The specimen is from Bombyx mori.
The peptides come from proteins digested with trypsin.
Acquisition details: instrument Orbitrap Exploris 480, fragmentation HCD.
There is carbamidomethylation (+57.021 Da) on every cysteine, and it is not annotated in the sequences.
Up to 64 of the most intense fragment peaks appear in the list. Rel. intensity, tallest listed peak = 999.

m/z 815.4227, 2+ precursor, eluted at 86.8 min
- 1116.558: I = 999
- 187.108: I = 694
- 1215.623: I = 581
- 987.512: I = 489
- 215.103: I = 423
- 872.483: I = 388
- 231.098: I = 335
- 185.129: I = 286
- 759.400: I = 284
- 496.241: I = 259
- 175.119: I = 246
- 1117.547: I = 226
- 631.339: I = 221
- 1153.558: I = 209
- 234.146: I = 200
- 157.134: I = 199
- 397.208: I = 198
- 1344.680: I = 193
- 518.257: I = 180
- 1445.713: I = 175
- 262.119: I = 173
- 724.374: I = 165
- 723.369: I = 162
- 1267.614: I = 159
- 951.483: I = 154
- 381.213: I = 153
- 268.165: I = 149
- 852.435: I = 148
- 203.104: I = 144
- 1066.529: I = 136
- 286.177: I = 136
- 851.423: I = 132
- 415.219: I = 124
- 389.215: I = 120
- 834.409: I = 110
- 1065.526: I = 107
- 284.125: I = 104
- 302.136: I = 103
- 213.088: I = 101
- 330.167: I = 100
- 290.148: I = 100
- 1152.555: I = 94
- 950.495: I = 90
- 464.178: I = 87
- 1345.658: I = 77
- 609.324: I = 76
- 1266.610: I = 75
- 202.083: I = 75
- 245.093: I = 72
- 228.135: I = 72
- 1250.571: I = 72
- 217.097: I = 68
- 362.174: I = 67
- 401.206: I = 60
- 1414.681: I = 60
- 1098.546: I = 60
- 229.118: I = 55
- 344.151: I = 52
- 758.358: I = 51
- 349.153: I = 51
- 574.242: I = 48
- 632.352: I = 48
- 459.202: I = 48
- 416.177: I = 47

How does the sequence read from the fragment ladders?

Neutral precursor mass: 1628.831 Da, from m/z 815.4227 at charge 2+.

In the y series, reading runs from the C-terminus and begins at water plus a proton (19.018):
y1 175.119: +156.101 = R
y2 290.148: +115.029 = D
y3 389.215: +99.067 = V
y4 518.257: +129.042 = E
y5 631.339: +113.082 = L/I
y6 759.400: +128.061 = Q
y7 872.483: +113.083 = L/I
y8 987.512: +115.029 = D
y9 1116.558: +129.046 = E
y10 1215.623: +99.065 = V
y11 1344.680: +129.057 = E
y12 1445.713: +101.033 = T
Intact peptide (MH+) less the final y ion: 184.13 = maybe A + L/I; order not shown

Beginning at a proton (1.007), read the b ions from the N-terminus:
b2 185.129: +184.122 = maybe A + L/I; order not shown
b3 286.177: +101.048 = T
b4 415.219: +129.042 = E
b ion 758.358: +343.139 = a gap, not read here

Together the steps give {184.122}TEVEDLQLEVDR, with each open stretch written as its mass. Mass does not tell L from I, so L stands for either.

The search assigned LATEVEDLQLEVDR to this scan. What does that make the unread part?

The gap of 184.122 is LA, calculated 184.121.
Total: 1628.826 Da calculated, 1628.831 Da from the precursor.

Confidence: confident
Ion assignments:
1116.558,y9
1215.623,y10
987.512,y8
872.483,y7
231.098,internal-TE
185.129,b2
759.400,y6
175.119,y1
631.339,y5
157.134,a2
397.208,b4-H2O
1344.680,y11
518.257,y4
1445.713,y12
723.369,y12²⁺
268.165,b3-H2O
203.104,internal-TE-CO
286.177,b3
415.219,b4
389.215,y3
284.125,internal-ATE-H2O
302.136,internal-ATE
213.088,internal-TE-H2O
330.167,internal-TEV
290.148,y2
401.206,internal-ATEV
1098.546,y9-H2O
229.118,internal-EV
758.358,b7
Looks chimeric with: DVFNSDVQNIDFSK (2+), giving b2 215.103, y2 234.146, b3 362.174, y3 381.213, y4 496.241, y5 609.324, y7 851.423, y8 950.495, y9 1065.526, y10 1152.555